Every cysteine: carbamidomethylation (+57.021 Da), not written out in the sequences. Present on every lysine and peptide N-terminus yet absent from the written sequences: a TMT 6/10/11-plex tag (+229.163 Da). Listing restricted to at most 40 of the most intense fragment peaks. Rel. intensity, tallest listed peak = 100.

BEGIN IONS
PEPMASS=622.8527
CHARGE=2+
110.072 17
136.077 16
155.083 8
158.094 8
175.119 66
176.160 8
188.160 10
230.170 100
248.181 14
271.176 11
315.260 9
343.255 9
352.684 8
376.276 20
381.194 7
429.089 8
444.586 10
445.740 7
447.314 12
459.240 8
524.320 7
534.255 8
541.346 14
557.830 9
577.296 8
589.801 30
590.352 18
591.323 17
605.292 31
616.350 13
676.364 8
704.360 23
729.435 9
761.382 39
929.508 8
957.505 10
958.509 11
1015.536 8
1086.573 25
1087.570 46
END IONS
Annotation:
* 158.094 = y1-NH3
* 175.119 = y1
* 230.170 = tag ion
* 271.176 = y5^2
* 524.320 = y5-NH3
* 534.255 = b3
* 541.346 = y5
* 577.296 = a4
* 605.292 = b4
* 676.364 = a5
* 704.360 = b5
* 761.382 = b6
* 929.508 = a8
* 957.505 = b8
* 958.509 = y9
Likeliest peptide: GCSAVGPVLR
Estimated probability: 0.99
Calculated monoisotopic mass: 1243.6910 Da
Explained intensity: 50%
Bonds covered: 7 of 9
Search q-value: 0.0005
Source protein: Kinesin-like protein KIFC1 (Kifc1, Q5XI63)
Organism: Rattus norvegicus
Stretches of unproven order: C2-S3, P7-V8

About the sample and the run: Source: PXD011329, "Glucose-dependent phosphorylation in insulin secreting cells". The sample was sourced from Rattus norvegicus. Conditions of this sample: strain: INS-1E; material: cell lysate; medium: Krebs-Ringer bicarbonate HEPES buffer; multiplexed conditions: high glucose 16.7 mM and low glucose 2.5 mM at 5, 30 and 60 min. Digested with trypsin. What were the spectra measured on? LTQ Orbitrap Elite.